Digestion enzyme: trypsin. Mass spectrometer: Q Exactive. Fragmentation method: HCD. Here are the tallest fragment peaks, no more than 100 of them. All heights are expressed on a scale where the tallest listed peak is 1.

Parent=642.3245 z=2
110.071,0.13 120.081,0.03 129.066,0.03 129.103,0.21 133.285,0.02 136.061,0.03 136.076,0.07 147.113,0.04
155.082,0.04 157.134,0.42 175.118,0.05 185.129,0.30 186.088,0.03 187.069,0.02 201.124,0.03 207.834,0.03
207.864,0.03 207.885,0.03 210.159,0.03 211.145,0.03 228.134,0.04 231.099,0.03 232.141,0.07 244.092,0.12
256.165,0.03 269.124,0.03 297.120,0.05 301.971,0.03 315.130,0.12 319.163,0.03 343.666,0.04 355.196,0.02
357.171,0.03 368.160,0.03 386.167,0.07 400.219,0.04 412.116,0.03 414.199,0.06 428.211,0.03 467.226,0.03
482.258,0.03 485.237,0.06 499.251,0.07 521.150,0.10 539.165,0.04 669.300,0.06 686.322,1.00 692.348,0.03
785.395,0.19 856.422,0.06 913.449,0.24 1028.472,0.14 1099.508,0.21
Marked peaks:
* 175.118 = y1+ +R
* 232.141 = y2+ +G
* 686.322 = y6+
* 343.666 = y6++
* 785.395 = y7+ +V
* 856.422 = y8+ +A
* 913.449 = y9+ +G
* 1028.472 = y10+ +D
* 1099.508 = y11+ +A
* 185.129 = b2+ +AI
* 256.165 = b3+ +A
* 428.211 = b5+ +DG
* 499.251 = b6+ +A
* 669.300 = y6-NH3+
* 157.134 = a2+
* 400.219 = a5+
* 129.066 = int(GA)
* 228.134 = int(GAV)
* 244.092 = int(NE)
* 315.130 = int(ADGA)
Peptide: AIADGAVPNNEGR [0.99]
Molecular formula: C52H86N18O20
Mass error: +6.1 ppm
Explained intensity: 68%
Protein match: Alanine--tRNA ligase (ALA1, A0A2J8DPF8)
Species: Verticillium dahliae
Observed mass: 1282.634 Da